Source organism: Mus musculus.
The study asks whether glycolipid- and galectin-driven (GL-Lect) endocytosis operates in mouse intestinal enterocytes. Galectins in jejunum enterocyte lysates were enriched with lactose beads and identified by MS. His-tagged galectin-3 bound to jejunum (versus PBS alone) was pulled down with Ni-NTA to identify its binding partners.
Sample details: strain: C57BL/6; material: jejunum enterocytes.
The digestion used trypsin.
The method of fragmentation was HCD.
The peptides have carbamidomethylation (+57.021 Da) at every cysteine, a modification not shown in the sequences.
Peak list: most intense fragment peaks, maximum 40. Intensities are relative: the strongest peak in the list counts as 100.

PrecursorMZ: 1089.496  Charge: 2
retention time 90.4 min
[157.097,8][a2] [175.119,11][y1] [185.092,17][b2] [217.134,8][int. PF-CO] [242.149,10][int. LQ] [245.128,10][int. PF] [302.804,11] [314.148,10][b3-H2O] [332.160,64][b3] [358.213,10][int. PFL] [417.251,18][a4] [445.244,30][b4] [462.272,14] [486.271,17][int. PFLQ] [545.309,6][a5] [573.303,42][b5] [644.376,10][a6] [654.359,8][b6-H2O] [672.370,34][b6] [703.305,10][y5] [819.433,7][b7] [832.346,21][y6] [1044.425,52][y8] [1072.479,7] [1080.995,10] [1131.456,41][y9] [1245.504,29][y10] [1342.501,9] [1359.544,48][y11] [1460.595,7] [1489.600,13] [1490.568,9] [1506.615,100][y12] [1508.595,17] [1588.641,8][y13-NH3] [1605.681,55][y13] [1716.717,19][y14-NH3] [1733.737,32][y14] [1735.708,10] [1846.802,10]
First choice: SPFLQVFNNSPDES[Formyl]SYYR
How sure: 45%
Other possibilities: SPFLQVFNNSPDESS[Formyl]YYR (45%)
Precursor neutral mass: 2176.977 Da